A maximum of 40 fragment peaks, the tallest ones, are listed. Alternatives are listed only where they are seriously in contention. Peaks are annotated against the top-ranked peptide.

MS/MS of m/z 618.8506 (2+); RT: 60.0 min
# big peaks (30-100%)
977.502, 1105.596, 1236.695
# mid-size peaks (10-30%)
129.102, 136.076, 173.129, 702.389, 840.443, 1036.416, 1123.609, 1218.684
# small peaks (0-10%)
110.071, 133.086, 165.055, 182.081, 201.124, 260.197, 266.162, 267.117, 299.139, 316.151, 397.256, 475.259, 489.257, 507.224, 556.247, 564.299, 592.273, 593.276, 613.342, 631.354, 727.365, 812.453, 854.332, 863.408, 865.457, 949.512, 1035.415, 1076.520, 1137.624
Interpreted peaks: 110.07 -> imm. H | 136.08 -> imm. Y | 260.20 -> y2 | 267.12 -> a2 | 397.26 -> y3 | 489.26 -> b7^2+ | 564.30 -> b4 | 727.37 -> b5 | 812.45 -> a6 | 840.44 -> b6 | 949.51 -> a7 | 977.50 -> b7 | 1105.60 -> b8 | 1236.70 -> p
Call: MYIRYIHKL (confident, 98%)
PTMs: none | Formula: C59H93N15O12S | Mass error: +1.4 ppm | Backbone bonds with an ion: 5 of 8 | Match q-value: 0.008 | Stretches of unproven order: M1-R4

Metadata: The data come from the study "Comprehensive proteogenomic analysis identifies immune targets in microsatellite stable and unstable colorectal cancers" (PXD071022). Derived from Homo sapiens. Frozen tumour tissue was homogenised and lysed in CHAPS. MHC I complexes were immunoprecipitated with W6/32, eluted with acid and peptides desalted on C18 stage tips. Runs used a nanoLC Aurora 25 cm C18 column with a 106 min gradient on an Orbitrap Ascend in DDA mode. Sample conditions: material: primary tumor tissue (colon); clinical group: colorectal adenocarcinoma; extract: HLA class I peptides (W6/32 immunoprecipitation). Enzyme: none (no digestion step). The peptides were measured on Orbitrap Ascend.